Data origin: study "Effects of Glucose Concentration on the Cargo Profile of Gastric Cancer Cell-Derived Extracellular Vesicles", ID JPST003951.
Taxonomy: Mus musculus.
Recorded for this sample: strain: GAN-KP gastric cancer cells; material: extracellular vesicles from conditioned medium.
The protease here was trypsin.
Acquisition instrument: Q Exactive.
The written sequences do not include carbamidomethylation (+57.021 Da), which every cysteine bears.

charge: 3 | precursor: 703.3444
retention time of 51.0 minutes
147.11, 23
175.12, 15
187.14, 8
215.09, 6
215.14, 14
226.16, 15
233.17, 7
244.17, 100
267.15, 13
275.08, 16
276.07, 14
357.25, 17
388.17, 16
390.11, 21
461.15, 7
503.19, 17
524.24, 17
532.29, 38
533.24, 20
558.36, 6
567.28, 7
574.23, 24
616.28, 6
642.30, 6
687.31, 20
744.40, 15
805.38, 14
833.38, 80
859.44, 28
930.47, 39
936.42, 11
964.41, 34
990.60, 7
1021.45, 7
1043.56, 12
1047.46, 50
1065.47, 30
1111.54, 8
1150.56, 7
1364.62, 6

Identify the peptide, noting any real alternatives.
1. RFLDGDEMTLADCNLLPK, near certain

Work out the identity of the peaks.
y2: 244.17
b7: 833.38
b9-H2O: 1047.46
y8: 930.47
b4: 532.29
b8: 964.41
b9: 1065.47
y7: 859.44
y1: 147.11
DCN internal: 390.11
b6-NH3: 687.31
b9 2+: 533.24
DCNL internal: 503.19
y3: 357.25
b9-H2O 2+: 524.24
CN internal: 275.08
CNL internal: 388.17
y2-H2O: 226.16
y6: 744.40
a7: 805.38
TL internal: 215.14
DC internal: 276.07
y9: 1043.56
TL-CO internal: 187.14
ADCN internal: 461.15
b12: 1364.62

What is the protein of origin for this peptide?
Chloride intracellular channel protein 4 (Clic4, Q9QYB1), residues 177 to 194.

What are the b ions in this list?
b4, b7, b8, b9 and b12.

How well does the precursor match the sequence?
Error +1.7 ppm vs. calculated m/z 703.3432.